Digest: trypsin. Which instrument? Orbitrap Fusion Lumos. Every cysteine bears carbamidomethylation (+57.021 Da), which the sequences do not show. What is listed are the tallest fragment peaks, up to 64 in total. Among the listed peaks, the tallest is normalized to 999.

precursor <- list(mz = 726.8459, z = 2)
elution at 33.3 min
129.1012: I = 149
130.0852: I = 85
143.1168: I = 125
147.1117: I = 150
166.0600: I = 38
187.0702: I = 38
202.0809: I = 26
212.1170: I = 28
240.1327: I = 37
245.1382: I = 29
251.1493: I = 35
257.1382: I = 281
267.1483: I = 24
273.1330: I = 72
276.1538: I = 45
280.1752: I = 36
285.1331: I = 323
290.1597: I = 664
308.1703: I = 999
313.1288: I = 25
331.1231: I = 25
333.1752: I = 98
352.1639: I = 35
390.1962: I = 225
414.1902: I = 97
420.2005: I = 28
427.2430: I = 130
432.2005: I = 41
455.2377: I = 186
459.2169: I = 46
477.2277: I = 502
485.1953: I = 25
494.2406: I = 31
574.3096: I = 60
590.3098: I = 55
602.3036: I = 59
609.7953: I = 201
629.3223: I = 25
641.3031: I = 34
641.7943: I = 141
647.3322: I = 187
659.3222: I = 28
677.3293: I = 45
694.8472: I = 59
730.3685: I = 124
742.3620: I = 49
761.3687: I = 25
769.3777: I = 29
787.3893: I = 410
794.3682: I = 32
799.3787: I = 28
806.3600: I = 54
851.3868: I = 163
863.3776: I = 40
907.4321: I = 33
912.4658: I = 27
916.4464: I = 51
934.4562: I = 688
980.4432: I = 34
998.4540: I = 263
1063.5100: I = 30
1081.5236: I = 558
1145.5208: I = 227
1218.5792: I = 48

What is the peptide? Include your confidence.
- GIHFFGM[Oxidation]GISGGEK [very strong]

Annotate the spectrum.
129.1012 is y1-H2O; 130.0852 is y1-NH3; 143.1168 is a2; 147.1117 is y1; 187.0702 is int(GE); 202.0809 is int(SGG); 251.1493 is int(IH); 257.1382 is int(HF-CO); 276.1538 is y2; 280.1752 is a3; 285.1331 is int(HF); 290.1597 is b3-H2O; 308.1703 is b3; 331.1231 is int(SGGE); 333.1752 is y3; 352.1639 is int(FFG); 390.1962 is y4; 427.2430 is a4; 432.2005 is int(HFF); 455.2377 is b4; 459.2169 is y5-H2O; 477.2277 is y5; 574.3096 is a5; 590.3098 is y6; 602.3036 is b5; 609.7953 is y12-CH4SO^2+; 629.3223 is y7-H2O; 641.7943 is y12^2+; 647.3322 is y7; 659.3222 is b6; 694.8472 is prec-CH4SO^2+; 730.3685 is y8-CH4SO; 742.3620 is b7-CH4SO; 787.3893 is y9-CH4SO; 794.3682 is y8; 799.3787 is b8-CH4SO; 806.3600 is b7; 851.3868 is y9; 863.3776 is b8; 912.4658 is b9-CH4SO; 934.4562 is y10-CH4SO; 980.4432 is y10-H2O; 998.4540 is y10; 1081.5236 is y11-CH4SO; 1145.5208 is y11; 1218.5792 is y12-CH4SO